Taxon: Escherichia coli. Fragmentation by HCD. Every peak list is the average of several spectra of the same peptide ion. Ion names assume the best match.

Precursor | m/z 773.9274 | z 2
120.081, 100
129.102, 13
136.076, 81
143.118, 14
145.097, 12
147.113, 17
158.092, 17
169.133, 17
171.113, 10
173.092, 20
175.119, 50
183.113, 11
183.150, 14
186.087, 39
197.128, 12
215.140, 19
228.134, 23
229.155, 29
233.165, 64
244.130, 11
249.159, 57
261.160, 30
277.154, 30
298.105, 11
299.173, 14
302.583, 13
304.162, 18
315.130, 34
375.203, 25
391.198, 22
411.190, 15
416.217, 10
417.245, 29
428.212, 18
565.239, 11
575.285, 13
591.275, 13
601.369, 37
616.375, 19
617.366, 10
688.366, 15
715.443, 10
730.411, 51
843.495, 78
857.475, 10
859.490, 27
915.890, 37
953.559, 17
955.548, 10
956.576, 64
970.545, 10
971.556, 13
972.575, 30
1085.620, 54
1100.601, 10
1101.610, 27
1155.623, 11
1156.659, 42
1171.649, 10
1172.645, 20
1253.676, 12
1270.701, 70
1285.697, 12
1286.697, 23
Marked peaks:
  175.119 y1
  304.162 y2
  417.245 y3
  601.369 y5
  730.411 y6
  843.495 y7
  956.576 y8
  1085.620 y9
  1156.659 y10
  1270.701 y11
  277.154 b2
  391.198 b3
  591.275 b5
  158.092 y1-17
  1253.676 y11-17
  249.159 a2
  186.087 internal NA
  244.130 internal L(+15.99)N
  315.130 internal NAE
  428.212 internal NAEI
  120.081 immonium F
Call: FL(+15.99)NAEIIEAILER (prob. 99%)
Chemical formula: C70H115N17O22
Calculated monoisotopic mass: 1545.8403 Da
Explained intensity: 51%
Backbone bonds with an ion: 10 of 12
Residues the ladder does not order: F1-L2, A9-I10